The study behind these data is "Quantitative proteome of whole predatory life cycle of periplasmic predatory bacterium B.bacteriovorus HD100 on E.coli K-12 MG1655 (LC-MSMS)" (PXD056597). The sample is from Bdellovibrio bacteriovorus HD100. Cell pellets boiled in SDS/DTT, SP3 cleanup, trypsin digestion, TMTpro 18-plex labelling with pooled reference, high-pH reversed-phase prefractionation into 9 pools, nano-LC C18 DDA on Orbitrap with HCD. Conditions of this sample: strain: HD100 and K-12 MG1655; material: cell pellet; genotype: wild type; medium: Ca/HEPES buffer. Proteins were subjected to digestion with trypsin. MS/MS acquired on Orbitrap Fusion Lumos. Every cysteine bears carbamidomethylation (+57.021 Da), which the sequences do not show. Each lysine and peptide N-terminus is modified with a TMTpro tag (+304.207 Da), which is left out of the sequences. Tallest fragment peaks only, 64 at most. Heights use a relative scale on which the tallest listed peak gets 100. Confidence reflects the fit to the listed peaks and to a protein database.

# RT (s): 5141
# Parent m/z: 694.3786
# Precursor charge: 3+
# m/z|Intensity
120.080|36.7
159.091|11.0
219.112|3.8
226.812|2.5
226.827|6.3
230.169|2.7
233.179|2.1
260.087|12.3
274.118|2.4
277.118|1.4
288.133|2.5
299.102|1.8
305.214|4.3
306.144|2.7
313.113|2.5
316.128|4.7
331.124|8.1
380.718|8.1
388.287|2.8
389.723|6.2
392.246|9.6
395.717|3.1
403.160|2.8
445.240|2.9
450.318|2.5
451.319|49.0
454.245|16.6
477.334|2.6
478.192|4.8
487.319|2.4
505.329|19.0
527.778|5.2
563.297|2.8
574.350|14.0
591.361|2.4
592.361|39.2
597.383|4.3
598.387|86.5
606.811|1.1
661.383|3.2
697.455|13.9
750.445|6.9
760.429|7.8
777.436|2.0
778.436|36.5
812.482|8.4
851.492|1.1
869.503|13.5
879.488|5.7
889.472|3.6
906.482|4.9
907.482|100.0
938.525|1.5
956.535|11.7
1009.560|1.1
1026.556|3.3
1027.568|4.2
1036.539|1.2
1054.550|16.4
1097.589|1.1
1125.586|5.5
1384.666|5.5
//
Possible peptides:
1. SISWEFASGDVFK (0.99)
Modifications: only the fixed ones | Molecular formula: C85[13C]14H147N17[15N]4O27 | Calculated monoisotopic mass: 2080.1126 Da | Explained intensity: 86% | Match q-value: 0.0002 | Species: Bdellovibrio bacteriovorus
Annotated peaks: immonium F at 120.080, immonium W at 159.091, FA internal at 219.112, SGD internal at 260.087, SW internal at 274.118, EF internal at 277.118, WE-CO internal at 288.133, tag ion at 305.214, FAS internal at 306.144, WE internal at 316.128, ASGD internal at 331.124, b1 at 392.246, SWE internal at 403.160, y1 at 451.319, a2 at 477.334, b2-H2O at 487.319, b2 at 505.329, b3-H2O at 574.350, b3 at 592.361, y2 at 598.387, y3 at 697.455, a4 at 750.445, b4-H2O at 760.429, b4 at 778.436, y4 at 812.482, y5-H2O at 851.492, y5 at 869.503, a5 at 879.488, b5-H2O at 889.472, b5 at 907.482, y6-H2O at 938.525, y6 at 956.535, y7-H2O at 1009.560, a6 at 1026.556, y7 at 1027.568, b6-H2O at 1036.539, b6 at 1054.550, a7 at 1097.589, b7 at 1125.586, b10 at 1384.666